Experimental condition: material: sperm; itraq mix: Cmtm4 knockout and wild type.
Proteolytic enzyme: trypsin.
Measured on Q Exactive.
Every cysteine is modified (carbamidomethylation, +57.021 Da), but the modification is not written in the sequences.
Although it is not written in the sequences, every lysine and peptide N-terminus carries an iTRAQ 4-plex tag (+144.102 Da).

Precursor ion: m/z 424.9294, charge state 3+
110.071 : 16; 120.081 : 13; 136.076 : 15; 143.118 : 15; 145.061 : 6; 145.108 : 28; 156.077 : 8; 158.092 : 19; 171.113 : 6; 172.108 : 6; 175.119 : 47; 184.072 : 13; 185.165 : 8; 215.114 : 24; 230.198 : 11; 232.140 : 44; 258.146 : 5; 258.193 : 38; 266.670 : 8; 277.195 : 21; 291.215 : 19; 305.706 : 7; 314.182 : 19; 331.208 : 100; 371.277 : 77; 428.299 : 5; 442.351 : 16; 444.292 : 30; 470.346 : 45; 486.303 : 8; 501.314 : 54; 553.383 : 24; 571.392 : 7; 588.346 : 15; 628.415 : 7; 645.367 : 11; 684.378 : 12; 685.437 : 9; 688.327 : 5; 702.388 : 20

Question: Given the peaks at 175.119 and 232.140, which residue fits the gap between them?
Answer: Difference 57.021, in line with glycine (G) (residue mass 57.021).

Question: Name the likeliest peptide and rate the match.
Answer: ILVTGGSGLVGR [firm, 99%]

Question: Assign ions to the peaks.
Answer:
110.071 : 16 [unknown]; 120.081 : 13 [unknown]; 136.076 : 15 [unknown]; 143.118 : 15 [GL-CO internal]; 145.061 : 6 [GS internal]; 145.108 : 28 [tag ion]; 156.077 : 8 [unknown]; 158.092 : 19 [y1-NH3]; 171.113 : 6 [GL internal]; 172.108 : 6 [unknown]; 175.119 : 47 [y1]; 184.072 : 13 [unknown]; 185.165 : 8 [unknown]; 215.114 : 24 [y2-NH3]; 230.198 : 11 [a1]; 232.140 : 44 [y2]; 258.146 : 5 [VTG internal]; 258.193 : 38 [b1]; 266.670 : 8 [unknown]; 277.195 : 21 [unknown]; 291.215 : 19 [unknown]; 305.706 : 7 [unknown]; 314.182 : 19 [y3-NH3]; 331.208 : 100 [y3]; 371.277 : 77 [b2]; 428.299 : 5 [unknown]; 442.351 : 16 [a3]; 444.292 : 30 [y4]; 470.346 : 45 [b3]; 486.303 : 8 [unknown]; 501.314 : 54 [y5]; 553.383 : 24 [b4-H2O]; 571.392 : 7 [b4]; 588.346 : 15 [y6]; 628.415 : 7 [b5]; 645.367 : 11 [y7]; 684.378 : 12 [y8-H2O]; 685.437 : 9 [b6]; 688.327 : 5 [unknown]; 702.388 : 20 [y8]

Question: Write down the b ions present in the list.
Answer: b1, b2, b3, b4, b5 and b6.

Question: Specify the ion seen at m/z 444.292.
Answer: The annotation at m/z 444.292 is y4, which stands for the last 4 residues (LVGR), charge 1+.

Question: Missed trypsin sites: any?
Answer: None present.

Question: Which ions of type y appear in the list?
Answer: y1, y2, y3, y4, y5, y6, y7 and y8.